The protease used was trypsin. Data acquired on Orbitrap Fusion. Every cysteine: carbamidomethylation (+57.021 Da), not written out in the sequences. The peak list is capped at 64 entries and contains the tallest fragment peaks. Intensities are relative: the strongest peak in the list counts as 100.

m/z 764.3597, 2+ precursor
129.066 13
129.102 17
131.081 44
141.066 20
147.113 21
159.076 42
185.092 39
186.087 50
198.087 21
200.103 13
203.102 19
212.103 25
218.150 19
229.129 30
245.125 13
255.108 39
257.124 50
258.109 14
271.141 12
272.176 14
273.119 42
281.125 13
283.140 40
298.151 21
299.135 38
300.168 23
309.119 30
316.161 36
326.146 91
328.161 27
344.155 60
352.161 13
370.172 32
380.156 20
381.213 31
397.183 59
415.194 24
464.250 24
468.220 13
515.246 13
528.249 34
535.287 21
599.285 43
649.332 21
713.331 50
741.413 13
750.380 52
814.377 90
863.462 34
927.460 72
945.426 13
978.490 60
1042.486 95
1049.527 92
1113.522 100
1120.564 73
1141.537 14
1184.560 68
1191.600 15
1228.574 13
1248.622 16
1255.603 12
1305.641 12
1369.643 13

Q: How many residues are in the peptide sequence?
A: Peptide length = 16 residues.

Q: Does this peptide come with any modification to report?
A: Yes, the peptide is modified: oxidation on M13.

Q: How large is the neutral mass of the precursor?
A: 1526.705 Da = 2 × (m/z − 1.00728).

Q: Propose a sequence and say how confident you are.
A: SAGGAAADLTNAM(+15.99)YAK
Match confidence: firm
Competing matches: none found

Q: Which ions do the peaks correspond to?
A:
129.066: int AG
129.102: y1-H2O
131.081: a2
141.066: b2-H2O
147.113: y1
159.076: b2
186.087: int NA
198.087: b3-H2O
200.103: int GAA
218.150: y2
245.125: a4
255.108: b4-H2O
257.124: int AGGA
258.109: int AAD
271.141: int GAAA
273.119: b4
316.161: a5
326.146: b5-H2O
344.155: b5
381.213: y3
397.183: b6-H2O
415.194: b6
464.250: y4-CH4SO
468.220: b7-H2O
528.249: y4
535.287: y5-CH4SO
599.285: y5
649.332: y6-CH4SO
713.331: y6
750.380: y7-CH4SO
814.377: y7
863.462: y8-CH4SO
927.460: y8
978.490: y9-CH4SO
1042.486: y9
1049.527: y10-CH4SO
1113.522: y10
1120.564: y11-CH4SO
1184.560: y11
1191.600: y12-CH4SO
1248.622: y13-CH4SO
1255.603: y12
1305.641: y14-CH4SO
1369.643: y14

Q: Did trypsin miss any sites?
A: There are none.